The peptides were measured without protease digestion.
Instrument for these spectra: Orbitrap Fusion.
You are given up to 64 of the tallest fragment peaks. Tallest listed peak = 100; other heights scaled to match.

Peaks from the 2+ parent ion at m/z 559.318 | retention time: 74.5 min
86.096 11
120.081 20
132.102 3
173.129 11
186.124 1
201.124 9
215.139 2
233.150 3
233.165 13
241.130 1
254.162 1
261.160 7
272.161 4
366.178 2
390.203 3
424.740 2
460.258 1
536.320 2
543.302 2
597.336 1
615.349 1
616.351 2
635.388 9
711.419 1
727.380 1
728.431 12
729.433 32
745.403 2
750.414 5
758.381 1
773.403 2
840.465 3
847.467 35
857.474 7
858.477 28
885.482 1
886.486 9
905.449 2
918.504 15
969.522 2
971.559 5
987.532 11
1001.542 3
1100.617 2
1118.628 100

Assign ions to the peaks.
mz,ion
86.096,imm(L/I)
120.081,imm(F)
132.102,y1
215.139,y2-H2O
233.150,y2
233.165,a2
261.160,b2
390.203,b3
597.336,int PREIT
728.431,y6
857.474,y7
885.482,b7

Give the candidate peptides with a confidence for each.
FLEPREITL, very strong, 99%
Further peaks fit a co-eluting peptide: SLAPDTRLFV, 2+, precursor 559.81. Ions: b2 201.124, b3 272.161, y5 635.388, y6 750.414, y7 847.467, y8 918.504, b9 1001.542